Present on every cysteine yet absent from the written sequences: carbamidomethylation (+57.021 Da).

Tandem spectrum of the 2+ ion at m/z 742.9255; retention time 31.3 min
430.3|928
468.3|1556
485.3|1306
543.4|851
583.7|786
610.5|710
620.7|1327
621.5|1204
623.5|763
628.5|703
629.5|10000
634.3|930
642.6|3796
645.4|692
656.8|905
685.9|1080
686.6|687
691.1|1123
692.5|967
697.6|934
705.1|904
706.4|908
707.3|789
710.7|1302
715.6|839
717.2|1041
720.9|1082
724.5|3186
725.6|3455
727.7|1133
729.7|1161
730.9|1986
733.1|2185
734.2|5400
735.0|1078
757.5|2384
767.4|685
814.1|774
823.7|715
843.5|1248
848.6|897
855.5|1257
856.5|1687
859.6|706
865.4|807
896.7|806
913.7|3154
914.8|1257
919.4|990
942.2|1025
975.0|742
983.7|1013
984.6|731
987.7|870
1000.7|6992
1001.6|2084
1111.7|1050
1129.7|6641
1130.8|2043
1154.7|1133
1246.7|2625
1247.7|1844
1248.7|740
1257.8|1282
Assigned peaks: y4+ 430.3 | y5+ 543.4 | y6+ 642.6 | y7+ 757.5 | y8+ 856.5 | y9+ 913.7 | y10+ 1000.7 | y11+ 1129.7 | y12+ 1257.8 | b4+ 485.3 | b8+ 843.5 | b11+ 1154.7 | y11-H2O+ 1111.7 | b4-NH3+ 468.3 | y12++ or b6+ 629.5 | precursor-H2O++ 734.2 | y9+ isotope 914.8 | y10+ isotope 1001.6 | y11+ isotope 1130.8
Candidates, best first:
1. NLKESGVDVIVGVR [99%]
Modifications: none
Formula: C64H113N19O21
Calculated mass: 1483.8358 Da
Error: +0.4 ppm
Explained intensity: 52%
Cleavages seen: 10 of 13
Protein match: Ketol-acid reductoisomerase (NADP(+)) (ilvC, P37253)
Species: Bacillus subtilis
Observed mass: 1483.836 Da
Stretches of unproven order: N1-L2, G12-R14

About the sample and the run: organism=Bacillus subtilis subsp. subtilis str. 168. Digestion was done with trypsin. MS2 fragmentation method: CID. The fragment scans are low resolution (about ±0.5 m/z).